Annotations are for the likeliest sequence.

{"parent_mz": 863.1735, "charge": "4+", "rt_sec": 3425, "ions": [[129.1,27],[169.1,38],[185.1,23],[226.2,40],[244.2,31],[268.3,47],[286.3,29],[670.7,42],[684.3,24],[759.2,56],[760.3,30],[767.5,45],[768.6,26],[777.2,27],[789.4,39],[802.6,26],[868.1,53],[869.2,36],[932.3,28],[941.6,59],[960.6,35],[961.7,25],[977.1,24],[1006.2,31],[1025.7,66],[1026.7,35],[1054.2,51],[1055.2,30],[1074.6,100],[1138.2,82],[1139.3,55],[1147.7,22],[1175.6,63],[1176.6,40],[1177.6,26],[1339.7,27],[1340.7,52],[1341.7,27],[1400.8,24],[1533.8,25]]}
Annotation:
  129.1 y1-H2O
  286.3 y2-NH3
  684.3 y20+++
  759.2 y23+++
  767.5 y14++
  802.6 y7
  868.1 y17++
  932.3 y18-H2O++ or a9
  941.6 y18++
  960.6 b9
  961.7 b9 iso1
  977.1 y19++
  1025.7 y20++
  1054.2 y21++
  1074.6 y32+++
  1138.2 y23++
  1147.7 a12
  1175.6 b12
  1176.6 b12 iso1
  1400.8 b15
  1533.8 y14
Likeliest peptide: ASARNPYSLGASPAGPAFGGSPATSMEDASEVIRK, very likely, 90%
Modifications: none; Elemental formula: C147H233N43O51S; Error: -0.9 ppm; Share of listed intensity explained: 58%; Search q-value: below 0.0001; Protein: Kinesin-like protein KIF21B (Kif21b, Q9QXL1); Organism: Mus musculus; Order not fixed by the main ion series: A1-A3, R4-L9, G10-S12, P13-A14, G19-S21, P22-D28, A29-K35

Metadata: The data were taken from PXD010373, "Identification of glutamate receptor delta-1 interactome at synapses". Sample from Mus musculus. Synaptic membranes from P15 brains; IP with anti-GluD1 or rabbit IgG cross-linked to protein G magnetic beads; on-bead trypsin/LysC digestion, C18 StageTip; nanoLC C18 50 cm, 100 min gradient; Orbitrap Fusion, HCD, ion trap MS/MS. Sample details: strain: Swiss; material: brain synaptic membrane fraction; time: postnatal day 15; extract: immunoprecipitation, on-bead tryptic digest. Enzyme used for proteolysis: trypsin. Data were collected with HCD fragmentation on Orbitrap Fusion Lumos. Fragments were measured at unit resolution, so match them within 0.5 m/z.